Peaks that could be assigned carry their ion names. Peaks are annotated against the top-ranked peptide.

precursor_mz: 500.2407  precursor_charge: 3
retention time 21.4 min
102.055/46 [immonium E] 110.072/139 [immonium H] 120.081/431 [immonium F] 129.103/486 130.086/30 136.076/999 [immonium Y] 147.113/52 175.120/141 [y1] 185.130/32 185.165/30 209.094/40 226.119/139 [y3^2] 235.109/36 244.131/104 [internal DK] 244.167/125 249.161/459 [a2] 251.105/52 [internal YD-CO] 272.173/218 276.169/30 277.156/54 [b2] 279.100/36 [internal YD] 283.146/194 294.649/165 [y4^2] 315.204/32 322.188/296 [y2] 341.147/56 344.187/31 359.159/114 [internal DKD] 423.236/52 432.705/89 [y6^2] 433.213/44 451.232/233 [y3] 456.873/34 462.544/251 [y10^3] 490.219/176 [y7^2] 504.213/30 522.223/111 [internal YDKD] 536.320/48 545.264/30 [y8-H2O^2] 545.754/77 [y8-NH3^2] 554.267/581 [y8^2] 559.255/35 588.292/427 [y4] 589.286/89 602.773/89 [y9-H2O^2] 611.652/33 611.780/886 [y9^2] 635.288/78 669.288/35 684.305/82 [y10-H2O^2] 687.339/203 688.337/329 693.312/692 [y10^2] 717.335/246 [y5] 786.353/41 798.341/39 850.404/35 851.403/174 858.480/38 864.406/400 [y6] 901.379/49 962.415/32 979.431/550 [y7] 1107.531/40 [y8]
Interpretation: LYDKDFEHEFR
ID confidence: very high
Modified residues: none
Theoretical neutral mass: 1497.6888 Da
Mass error: +7.6 ppm
Explained intensity: 74%
Backbone bonds with an ion: 10 of 10
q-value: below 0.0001
Neutral mass: 1497.700 Da
Residues whose order the peaks leave open: none

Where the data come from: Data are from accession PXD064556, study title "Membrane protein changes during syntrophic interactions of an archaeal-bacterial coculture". The study's record names Nitratidesulfovibrio vulgaris str. Hildenborough and Methanococcus maripaludis S2. Sample details: material: whole cells; medium: CCMA medium, anaerobic, 37 °C; time: stationary phase. The proteins underwent trypsin digestion. The instrument was Orbitrap Exploris 480, and the fragmentation method was HCD.